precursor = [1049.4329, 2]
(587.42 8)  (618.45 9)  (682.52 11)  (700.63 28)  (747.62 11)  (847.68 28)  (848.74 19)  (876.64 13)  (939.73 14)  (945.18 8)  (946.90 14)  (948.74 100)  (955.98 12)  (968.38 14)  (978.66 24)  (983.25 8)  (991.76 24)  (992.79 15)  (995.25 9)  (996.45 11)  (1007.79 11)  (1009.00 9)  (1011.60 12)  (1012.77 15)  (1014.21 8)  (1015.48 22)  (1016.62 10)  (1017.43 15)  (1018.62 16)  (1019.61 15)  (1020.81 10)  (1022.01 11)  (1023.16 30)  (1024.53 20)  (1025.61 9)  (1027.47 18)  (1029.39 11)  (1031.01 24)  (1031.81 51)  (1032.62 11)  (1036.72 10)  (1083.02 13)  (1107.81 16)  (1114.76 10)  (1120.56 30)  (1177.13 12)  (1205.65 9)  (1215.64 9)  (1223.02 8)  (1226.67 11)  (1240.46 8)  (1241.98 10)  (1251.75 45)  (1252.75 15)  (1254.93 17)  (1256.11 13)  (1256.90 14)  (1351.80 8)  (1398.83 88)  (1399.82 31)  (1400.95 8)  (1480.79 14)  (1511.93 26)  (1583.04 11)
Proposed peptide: SDPESAIFMEDEEDDVNR
Conf.: very high, 99%
Chemical formula: C85H128N22O38S | Precursor error: +1.5 ppm | Intensity explained: 50% | Bonds covered: 10 of 17 | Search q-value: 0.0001 | Order not shown by the fragments: S1-D2, P3-S5, D14-R18
What each peak is:
ion	m/z
y16^2+	948.74
y11	1398.83
y10	1251.75
y11 iso1	1399.82
y9	1120.56
b8	847.68
b7	700.63
y12	1511.93
y8	991.76
b9	978.66
b8 iso1	848.74
b10	1107.81
y8 iso1	992.79
y10 iso1	1252.75
b13	1480.79
y7	876.64
b7-H2O	682.52
y13	1583.04
y6	747.62
y5	618.45
b12	1351.80
b6	587.42

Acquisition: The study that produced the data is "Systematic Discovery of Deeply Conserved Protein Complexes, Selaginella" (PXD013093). The specimen is from Selaginella moellendorffii. The sample: run type: fraction series; material: green tissue; extract: native protein extract, size exclusion chromatography; fraction: SEC fraction 20. Digested with trypsin. The spectra were recorded on Orbitrap Fusion Lumos. Fragment masses are of low resolution, good to about 0.5 m/z.